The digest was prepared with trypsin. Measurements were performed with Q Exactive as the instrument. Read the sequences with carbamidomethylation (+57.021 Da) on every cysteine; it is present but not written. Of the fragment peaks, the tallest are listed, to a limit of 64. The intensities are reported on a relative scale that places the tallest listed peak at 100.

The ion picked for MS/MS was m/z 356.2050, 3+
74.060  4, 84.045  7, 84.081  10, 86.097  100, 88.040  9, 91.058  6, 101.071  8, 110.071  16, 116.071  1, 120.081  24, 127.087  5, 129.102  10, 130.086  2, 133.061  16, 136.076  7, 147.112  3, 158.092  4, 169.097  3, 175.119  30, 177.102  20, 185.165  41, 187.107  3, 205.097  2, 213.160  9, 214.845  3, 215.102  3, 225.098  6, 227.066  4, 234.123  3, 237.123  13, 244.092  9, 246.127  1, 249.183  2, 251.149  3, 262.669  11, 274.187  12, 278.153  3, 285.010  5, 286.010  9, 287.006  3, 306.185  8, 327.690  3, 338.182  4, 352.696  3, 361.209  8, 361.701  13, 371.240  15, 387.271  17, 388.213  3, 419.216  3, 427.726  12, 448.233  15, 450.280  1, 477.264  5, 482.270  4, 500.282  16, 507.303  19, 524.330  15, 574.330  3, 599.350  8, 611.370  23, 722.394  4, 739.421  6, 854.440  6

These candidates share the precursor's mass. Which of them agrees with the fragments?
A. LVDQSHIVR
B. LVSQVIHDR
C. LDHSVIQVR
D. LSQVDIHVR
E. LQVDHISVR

Answer: A
Counting the matched b and y ions gives 11 for A, 5 for B, 3 for C, 5 for D and 5 for E.

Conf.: 99%
Peak identities: 84.045 imm Q-NH3, 86.097 imm L/I, 88.040 imm D, 101.071 imm Q, 110.071 imm H, 158.092 y1-NH3, 175.119 y1, 185.165 a2, 187.107 int(VD-CO), 213.160 b2, 215.102 int(VD), 225.098 int(SH), 244.092 int(DQ), 251.149 int(HI), 262.669 y4++, 274.187 y2, 306.185 y5++, 338.182 int(SHI), 361.209 y6-H2O++, 361.701 y6-NH3++, 387.271 y3, 419.216 y7-NH3++, 427.726 y7++, 477.264 y8++, 507.303 y4-NH3, 524.330 y4, 722.394 y6-NH3, 739.421 y6, 854.440 y7